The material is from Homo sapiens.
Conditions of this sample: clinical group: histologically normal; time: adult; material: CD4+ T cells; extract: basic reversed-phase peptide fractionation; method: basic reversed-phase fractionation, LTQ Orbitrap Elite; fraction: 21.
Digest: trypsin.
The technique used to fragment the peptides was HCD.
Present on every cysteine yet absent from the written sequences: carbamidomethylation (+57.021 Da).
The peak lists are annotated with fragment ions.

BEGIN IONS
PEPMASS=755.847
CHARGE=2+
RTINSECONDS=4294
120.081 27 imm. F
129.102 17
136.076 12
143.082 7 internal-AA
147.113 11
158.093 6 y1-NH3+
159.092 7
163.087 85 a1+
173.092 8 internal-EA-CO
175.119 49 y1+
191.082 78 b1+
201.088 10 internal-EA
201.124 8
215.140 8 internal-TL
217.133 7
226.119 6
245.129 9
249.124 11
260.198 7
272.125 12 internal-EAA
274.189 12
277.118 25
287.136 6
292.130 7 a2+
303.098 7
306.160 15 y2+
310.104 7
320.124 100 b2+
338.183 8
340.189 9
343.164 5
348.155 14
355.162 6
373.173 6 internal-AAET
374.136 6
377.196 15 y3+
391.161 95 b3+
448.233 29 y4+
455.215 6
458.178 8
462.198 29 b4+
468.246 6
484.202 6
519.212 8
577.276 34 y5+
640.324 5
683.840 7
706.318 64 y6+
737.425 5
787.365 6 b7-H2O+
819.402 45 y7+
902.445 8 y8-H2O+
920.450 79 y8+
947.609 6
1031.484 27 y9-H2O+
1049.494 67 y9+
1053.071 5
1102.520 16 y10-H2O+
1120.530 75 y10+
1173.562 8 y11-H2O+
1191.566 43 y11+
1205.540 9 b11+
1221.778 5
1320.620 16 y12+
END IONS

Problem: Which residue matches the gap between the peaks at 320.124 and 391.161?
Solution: A difference of 71.037 is observed; it matches alanine (A), residue mass 71.037.

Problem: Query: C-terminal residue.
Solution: That is arginine (R).

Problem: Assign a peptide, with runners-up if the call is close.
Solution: [Carbamyl]-FEAAETLEEAAMR (prob. 99%)